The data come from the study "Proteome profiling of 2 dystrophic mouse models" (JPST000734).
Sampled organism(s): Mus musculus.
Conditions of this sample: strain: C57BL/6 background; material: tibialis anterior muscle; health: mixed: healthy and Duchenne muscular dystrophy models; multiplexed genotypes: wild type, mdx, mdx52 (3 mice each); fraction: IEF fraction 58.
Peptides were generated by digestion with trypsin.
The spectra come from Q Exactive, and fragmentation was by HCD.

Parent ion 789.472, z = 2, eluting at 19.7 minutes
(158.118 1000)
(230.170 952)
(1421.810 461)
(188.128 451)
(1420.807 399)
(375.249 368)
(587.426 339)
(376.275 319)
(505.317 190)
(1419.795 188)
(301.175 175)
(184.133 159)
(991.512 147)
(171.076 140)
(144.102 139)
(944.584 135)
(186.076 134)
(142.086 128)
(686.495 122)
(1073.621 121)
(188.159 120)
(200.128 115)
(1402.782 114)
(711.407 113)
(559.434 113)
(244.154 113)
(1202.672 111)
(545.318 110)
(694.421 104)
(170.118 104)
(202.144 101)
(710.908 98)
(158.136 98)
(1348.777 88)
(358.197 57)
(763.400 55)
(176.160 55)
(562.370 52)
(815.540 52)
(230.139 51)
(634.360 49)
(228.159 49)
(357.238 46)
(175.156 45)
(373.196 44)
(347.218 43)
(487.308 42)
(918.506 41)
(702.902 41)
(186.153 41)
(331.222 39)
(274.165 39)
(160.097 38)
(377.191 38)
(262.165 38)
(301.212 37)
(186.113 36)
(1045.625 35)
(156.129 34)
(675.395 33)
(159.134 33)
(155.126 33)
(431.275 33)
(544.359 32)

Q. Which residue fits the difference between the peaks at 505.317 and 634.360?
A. The step is 129.043; glutamate (E) has residue mass 129.043 and matches it.

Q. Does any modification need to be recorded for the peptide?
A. Yes (a TMT 6/10/11-plex tag on the N-terminus, a TMT 6/10/11-plex tag on K1 and a TMT 6/10/11-plex tag on K7).

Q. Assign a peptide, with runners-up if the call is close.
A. [TMT6plex]-K[TMT6plex]VEEEEK[TMT6plex]
How sure: 0.99

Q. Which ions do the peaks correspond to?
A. 230.170 (cleaved tag) | 373.196 (y4-H2O^2) | 376.275 (y1) | 487.308 (y2-H2O) | 505.317 (y2) | 559.434 (a1) | 587.426 (b1) | 634.360 (y3) | 686.495 (b2) | 763.400 (y4) | 815.540 (b3) | 944.584 (b4) | 991.512 (y6) | 1045.625 (a5) | 1073.621 (b5) | 1202.672 (b6)